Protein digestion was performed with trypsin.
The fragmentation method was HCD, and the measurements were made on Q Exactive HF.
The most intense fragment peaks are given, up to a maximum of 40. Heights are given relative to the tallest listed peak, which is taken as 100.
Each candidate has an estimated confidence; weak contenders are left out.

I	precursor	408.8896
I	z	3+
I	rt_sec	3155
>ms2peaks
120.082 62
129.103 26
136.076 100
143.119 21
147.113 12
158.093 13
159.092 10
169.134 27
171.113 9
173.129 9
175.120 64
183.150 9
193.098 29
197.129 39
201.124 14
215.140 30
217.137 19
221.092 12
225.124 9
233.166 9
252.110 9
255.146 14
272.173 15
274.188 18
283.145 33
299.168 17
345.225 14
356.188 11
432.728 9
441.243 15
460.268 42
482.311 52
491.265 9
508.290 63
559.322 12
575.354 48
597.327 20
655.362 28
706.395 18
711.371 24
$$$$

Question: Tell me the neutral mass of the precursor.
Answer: By the relation M = (m/z − 1.00728) × 3, M is 1223.647 Da.

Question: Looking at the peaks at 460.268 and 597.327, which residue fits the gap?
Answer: The two peaks differ by 137.059; this matches histidine (H), residue mass 137.059.

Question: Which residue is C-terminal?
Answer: That is arginine (R).

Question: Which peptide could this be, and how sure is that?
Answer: ELTGLNHWVR
Estimated probability: 99%
Close rivals: none

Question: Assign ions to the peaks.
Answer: 158.093 is y1-NH3, 159.092 is imm. W, 175.120 is y1, 215.140 is a2, 225.124 is b2-H2O, 274.188 is y2, 299.168 is y4++, 356.188 is y5++, 432.728 is y7-NH3++, 441.243 is y7++, 460.268 is y3, 597.327 is y4, 711.371 is y5

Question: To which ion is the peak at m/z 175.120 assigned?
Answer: Peak m/z 175.120 -> y1: the last residue (R), charge 1+.

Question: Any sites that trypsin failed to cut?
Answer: Missed cleavages: none.

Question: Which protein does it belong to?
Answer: E3 ubiquitin-protein ligase TRAF7 (TRAF7, Q6Q0C0), residues 515 to 524.

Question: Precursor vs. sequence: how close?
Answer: With a calculated m/z of 408.8876, the error comes to +4.8 ppm.